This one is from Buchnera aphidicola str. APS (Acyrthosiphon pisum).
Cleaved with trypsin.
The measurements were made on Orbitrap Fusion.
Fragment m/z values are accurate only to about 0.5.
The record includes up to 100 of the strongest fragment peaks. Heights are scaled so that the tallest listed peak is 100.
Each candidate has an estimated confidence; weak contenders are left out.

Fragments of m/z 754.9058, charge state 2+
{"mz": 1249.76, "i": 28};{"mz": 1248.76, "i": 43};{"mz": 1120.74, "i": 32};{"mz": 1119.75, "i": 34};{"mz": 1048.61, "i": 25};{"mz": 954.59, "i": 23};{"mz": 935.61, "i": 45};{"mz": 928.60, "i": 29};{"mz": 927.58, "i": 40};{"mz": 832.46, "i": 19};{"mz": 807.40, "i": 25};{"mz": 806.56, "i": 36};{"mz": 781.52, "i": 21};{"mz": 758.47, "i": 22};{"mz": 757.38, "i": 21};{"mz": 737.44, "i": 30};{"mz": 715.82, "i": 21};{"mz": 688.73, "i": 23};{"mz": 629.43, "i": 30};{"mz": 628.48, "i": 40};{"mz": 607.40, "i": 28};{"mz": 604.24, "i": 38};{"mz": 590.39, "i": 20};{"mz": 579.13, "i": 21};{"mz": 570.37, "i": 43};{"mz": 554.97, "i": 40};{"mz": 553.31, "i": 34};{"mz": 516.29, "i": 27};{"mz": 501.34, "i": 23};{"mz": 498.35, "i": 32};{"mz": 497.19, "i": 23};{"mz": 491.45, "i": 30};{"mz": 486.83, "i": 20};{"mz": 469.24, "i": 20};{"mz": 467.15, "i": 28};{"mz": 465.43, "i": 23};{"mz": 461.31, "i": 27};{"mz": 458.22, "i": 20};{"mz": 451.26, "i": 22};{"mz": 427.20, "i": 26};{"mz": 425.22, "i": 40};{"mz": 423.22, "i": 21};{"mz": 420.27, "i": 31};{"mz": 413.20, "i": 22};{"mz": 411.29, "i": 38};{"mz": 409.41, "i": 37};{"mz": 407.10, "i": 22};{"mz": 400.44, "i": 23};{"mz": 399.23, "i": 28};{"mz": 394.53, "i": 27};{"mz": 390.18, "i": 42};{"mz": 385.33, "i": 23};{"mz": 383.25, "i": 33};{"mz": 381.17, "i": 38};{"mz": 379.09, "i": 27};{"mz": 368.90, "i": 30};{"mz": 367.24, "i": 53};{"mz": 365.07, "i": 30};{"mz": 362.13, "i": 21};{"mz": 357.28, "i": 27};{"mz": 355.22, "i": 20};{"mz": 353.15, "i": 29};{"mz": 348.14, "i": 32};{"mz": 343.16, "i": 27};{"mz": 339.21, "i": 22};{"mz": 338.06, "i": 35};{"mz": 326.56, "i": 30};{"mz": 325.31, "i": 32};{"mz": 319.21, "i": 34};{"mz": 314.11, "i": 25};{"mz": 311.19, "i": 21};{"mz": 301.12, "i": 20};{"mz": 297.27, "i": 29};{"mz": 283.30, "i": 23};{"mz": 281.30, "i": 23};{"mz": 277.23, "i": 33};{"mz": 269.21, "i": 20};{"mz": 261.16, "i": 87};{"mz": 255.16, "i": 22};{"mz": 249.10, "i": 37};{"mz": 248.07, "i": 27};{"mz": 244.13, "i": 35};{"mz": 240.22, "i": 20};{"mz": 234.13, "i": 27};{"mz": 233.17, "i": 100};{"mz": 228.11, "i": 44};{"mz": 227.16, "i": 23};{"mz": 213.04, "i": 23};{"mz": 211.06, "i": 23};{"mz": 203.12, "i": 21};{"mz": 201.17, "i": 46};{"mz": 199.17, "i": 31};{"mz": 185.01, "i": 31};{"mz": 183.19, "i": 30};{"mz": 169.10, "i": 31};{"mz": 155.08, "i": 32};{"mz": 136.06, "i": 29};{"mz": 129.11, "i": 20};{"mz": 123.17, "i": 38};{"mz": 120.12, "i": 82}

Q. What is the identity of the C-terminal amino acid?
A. Residue: lysine (K).

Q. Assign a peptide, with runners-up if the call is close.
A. IFEALEMALATATK - 99%

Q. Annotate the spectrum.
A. 319.21: y3; 420.27: y4; 491.45: y5; 806.56: y8; 935.61: y9; 1048.61: y10; 1119.75: y11; 1248.76: y12; 261.16: b2; 390.18: b3; 461.31: b4; 129.11: y1-H2O; 233.17: a2; 120.12: F immonium; 1249.76: y12 iso1